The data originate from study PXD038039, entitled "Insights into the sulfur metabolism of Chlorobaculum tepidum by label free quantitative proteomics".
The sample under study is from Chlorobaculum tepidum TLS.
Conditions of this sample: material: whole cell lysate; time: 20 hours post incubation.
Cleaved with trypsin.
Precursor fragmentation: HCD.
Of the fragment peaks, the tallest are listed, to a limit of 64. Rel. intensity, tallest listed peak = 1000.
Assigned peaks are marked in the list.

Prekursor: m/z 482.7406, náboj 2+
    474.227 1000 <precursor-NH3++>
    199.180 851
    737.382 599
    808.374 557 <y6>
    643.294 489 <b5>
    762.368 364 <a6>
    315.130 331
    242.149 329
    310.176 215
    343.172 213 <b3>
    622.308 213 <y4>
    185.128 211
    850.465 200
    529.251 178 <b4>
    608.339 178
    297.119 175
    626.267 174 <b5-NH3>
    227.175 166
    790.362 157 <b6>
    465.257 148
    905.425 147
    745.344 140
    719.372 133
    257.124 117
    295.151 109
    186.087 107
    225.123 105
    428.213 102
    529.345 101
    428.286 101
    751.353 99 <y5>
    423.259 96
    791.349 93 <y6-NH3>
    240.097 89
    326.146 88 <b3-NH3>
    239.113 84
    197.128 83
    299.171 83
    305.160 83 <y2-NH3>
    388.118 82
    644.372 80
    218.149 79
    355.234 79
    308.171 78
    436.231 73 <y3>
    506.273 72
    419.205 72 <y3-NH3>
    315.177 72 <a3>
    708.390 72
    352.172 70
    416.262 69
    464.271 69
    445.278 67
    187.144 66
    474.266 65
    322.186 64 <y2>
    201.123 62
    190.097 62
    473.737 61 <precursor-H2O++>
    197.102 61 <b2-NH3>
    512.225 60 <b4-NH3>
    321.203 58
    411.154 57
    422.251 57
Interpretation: RGEWNFR
Reliability: near certain
Next best: none
Modifications: none; Precursor mass error: -0.9 ppm; Intensity explained: 40%; Cleavages seen: 6 of 6; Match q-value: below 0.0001; From protein: Polysulfide reductase, subunit A, putative (CT0496, Q8KF36); Location: 119-125; Organism: Chlorobaculum tepidum; Measured neutral mass: 963.467 Da; Order not fixed by the main ion series: none
Likely interfering peptide: IIEGQLYK (2+, m/z 482.28): 227.175 b2; 310.176 y2; 423.259 y3; 608.339 y5; 737.382 y6; 850.465 y7